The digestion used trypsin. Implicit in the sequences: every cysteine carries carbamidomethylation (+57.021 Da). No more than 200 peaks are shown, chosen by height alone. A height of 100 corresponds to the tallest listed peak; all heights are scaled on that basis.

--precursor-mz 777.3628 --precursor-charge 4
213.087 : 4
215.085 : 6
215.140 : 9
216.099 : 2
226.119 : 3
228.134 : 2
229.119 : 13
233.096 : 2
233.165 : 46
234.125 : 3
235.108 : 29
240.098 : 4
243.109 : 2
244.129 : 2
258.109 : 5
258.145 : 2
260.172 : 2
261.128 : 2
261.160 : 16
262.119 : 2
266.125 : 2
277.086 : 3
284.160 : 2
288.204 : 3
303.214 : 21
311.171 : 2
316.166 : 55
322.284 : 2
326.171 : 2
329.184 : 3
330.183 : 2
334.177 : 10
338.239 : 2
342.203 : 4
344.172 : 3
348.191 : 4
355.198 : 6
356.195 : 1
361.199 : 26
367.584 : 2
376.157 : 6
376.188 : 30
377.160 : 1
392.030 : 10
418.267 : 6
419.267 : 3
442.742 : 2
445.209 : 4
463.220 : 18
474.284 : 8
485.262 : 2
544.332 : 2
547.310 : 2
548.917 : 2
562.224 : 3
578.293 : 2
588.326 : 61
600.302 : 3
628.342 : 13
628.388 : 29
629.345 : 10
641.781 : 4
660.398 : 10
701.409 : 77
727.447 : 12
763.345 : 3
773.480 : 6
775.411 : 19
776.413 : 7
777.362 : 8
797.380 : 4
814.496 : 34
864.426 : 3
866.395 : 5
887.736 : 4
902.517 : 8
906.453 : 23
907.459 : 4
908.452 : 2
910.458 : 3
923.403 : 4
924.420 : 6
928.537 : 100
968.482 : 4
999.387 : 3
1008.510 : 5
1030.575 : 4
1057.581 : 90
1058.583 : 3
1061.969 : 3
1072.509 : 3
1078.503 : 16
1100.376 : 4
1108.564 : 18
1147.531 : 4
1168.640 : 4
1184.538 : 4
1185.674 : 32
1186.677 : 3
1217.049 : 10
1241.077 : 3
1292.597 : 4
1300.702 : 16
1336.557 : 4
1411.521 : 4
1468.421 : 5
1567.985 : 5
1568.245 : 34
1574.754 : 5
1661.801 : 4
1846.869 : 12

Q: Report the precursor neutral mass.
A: 3105.422 Da, obtained as 4 × (m/z − 1.00728).

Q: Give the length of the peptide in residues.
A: A total of 26 residues.

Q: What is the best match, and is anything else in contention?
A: VSFLDIM[+15.9949]EGNHGESNCDKENLINIWR, 0.99

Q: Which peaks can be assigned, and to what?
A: 228.134 -> NL internal, 229.119 -> LD internal, 233.165 -> FL-CO internal, 235.108 -> SF internal, 244.129 -> DK internal, 258.145 -> KE internal, 261.128 -> IM[+15.9949] internal, 261.160 -> FL internal, 277.086 -> M[+15.9949]E internal, 316.166 -> b3-H2O, 330.183 -> SFL-H2O internal, 334.177 -> b3, 342.203 -> LDI internal, 344.172 -> y2-NH3, 348.191 -> SFL internal, 361.199 -> y2, 376.157 -> DIM[+15.9949] internal, 376.188 -> FLD internal, 377.160 -> DIM[+15.9949] internal+i, 463.220 -> SFLD internal, 474.284 -> y3, 588.326 -> y4, 701.409 -> y5, 777.362 -> parent^4, 814.496 -> y6, 928.537 -> y7, 1057.581 -> y8, 1058.583 -> y8+i, 1078.503 -> y18^2, 1168.640 -> y9-NH3, 1185.674 -> y9, 1186.677 -> y9+i, 1300.702 -> y10, 1661.801 -> y13

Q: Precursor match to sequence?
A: m/z calculated: 777.3644. Resulting error: -2.0 ppm.

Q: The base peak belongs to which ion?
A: m/z 928.537 is due to y7, that is, the last 7 residues (NLINIWR), charge 1+.

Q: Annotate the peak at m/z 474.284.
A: At m/z 474.284: y3, corresponding to the last 3 residues (IWR), charge 1+.

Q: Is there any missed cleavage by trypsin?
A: It contains 1, located after K18.